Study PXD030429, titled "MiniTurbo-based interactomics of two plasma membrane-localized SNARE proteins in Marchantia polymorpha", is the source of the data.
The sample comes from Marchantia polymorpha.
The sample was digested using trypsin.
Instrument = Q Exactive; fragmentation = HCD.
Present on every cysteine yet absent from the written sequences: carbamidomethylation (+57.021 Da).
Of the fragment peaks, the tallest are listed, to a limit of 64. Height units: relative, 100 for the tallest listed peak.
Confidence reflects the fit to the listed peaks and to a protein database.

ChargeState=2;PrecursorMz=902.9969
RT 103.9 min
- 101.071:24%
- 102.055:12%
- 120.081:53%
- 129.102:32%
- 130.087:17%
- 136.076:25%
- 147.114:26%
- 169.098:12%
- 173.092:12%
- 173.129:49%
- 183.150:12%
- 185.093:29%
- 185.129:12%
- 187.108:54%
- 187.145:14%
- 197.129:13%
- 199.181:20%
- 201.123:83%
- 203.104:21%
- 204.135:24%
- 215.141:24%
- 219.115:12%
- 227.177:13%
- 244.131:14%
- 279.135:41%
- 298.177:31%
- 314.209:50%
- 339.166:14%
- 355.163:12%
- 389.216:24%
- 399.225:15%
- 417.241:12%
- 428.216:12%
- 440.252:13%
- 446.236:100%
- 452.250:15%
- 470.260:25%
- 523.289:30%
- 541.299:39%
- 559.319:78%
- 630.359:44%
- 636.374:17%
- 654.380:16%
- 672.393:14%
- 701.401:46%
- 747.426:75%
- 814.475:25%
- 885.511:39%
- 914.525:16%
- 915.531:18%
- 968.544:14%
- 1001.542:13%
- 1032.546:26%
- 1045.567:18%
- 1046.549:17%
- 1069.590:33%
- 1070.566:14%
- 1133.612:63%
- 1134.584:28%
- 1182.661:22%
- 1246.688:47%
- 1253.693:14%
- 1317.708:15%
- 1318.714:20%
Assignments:
mz,ion
147.114,y1
204.135,y2
389.216,y5
446.236,y6
630.359,y8
701.401,y9
814.475,y10
885.511,y11
1032.546,y12
1133.612,y13
1317.708,y15
203.104,b2
417.241,b4
559.319,b6
672.393,b7
1246.688,b13
129.102,y1-H2O
130.087,y1-NH3
187.108,y2-NH3
185.093,b2-H2O
298.177,b3-H2O
399.225,b4-H2O
470.260,b5-H2O
541.299,b6-H2O
654.380,b7-H2O
173.092,TA internal
185.129,AL internal
187.145,TL-CO internal
197.129,TL-H2O internal
215.141,TL internal
244.131,TAA internal
1318.714,y15+i
Match: TTLTAALTM[Oxidation]ALAAIGGGAGK, 99%
Mods: oxidation on M9
Chemical formula: C77H137N21O26S
Precursor mass error: +1.6 ppm
Share of listed intensity explained: 55%
Bond coverage: 15 of 19
Measured neutral mass: 1803.979 Da